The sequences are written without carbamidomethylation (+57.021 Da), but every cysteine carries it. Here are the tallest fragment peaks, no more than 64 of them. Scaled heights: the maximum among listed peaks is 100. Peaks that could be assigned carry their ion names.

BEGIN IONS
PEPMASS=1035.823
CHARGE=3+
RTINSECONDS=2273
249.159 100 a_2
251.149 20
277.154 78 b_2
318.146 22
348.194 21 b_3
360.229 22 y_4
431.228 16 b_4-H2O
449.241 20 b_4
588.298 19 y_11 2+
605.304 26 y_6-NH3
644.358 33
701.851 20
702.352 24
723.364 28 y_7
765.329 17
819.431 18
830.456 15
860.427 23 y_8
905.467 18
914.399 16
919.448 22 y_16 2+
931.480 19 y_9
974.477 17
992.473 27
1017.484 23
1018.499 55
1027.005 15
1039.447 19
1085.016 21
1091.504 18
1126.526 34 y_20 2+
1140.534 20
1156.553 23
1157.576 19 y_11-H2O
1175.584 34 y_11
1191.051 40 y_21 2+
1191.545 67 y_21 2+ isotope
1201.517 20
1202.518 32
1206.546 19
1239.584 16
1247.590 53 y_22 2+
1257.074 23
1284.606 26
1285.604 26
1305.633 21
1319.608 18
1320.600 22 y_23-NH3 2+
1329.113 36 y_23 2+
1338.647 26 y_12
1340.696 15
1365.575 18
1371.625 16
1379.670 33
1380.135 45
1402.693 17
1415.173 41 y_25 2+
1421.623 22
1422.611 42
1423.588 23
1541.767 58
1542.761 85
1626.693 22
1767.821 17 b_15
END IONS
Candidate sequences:
* LYATYLEANNDIRDDYPFAHTFDAAAK	99%
Formula: C141H201N35O45
Monoisotopic mass: 3104.4516 Da
Backbone bonds with an ion: 13 of 26
Protein match: Protein disulfide-isomerase (PMEA_00012854, A0AAU9WW04)
Measured neutral mass: 3104.447 Da
Order taken from the database: L1-Y2, A8-D11, I12-D15, P17-F18, T21-D23, A24-K27

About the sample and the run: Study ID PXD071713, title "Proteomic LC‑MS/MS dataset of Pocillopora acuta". Taxon: Pocillopora acuta. Sample details: material: whole larvae (pool of 10); time: stage 4 settler. Protease for the digest: trypsin. Precursors were fragmented using HCD; instrument: Q Exactive HF.